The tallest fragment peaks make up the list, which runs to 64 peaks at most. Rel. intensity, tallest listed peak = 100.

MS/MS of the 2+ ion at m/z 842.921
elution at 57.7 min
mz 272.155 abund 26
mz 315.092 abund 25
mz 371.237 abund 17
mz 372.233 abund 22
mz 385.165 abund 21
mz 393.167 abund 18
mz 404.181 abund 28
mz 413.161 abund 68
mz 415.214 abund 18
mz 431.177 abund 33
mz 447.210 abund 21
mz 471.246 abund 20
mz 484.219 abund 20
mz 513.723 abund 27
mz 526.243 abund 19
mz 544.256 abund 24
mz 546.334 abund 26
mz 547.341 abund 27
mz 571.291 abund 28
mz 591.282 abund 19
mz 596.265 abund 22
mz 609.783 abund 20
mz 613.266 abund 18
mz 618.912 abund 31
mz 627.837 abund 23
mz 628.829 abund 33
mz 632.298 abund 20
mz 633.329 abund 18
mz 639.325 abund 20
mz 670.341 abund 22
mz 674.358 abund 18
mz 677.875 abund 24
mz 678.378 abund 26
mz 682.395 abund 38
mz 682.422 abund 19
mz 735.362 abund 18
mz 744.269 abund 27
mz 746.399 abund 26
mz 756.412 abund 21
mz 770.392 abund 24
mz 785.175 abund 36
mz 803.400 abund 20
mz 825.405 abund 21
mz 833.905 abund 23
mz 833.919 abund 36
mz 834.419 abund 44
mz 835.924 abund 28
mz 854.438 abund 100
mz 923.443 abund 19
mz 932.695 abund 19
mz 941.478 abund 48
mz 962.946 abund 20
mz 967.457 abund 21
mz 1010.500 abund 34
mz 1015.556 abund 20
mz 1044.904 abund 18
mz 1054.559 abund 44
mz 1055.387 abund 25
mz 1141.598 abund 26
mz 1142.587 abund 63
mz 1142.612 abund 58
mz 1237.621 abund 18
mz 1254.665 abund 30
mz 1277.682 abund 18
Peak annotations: {"413.161": "b4-H2O", "415.214": "internal-DSVI", "431.177": "b4", "471.246": "y9^2", "526.243": "b5-H2O", "544.256": "b5", "571.291": "y11^2", "627.837": "y12^2", "682.395": "y6", "833.919": "precursor-H2O^2", "834.419": "precursor-NH3^2", "854.438": "y8", "941.478": "y9", "1054.559": "y10", "1141.598": "y11", "1237.621": "y12-NH3", "1254.665": "y12"}
Best match: EDSVISLSGDHSIIGR, 90%
Modifications: none
Elemental formula: C70H117N21O27
Calculated monoisotopic mass: 1683.8428 Da
Bond coverage: 6 of 15
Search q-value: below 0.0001
Measured neutral mass: 1683.827 Da
Cleavage: one end was not made by the enzyme

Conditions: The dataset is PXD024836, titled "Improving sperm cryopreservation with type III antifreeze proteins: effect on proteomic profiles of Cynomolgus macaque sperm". Conditions of this sample: organism: Macaca fascicularis; material: sperm. Protease: trypsin. Instrument for these spectra: timsTOF Pro.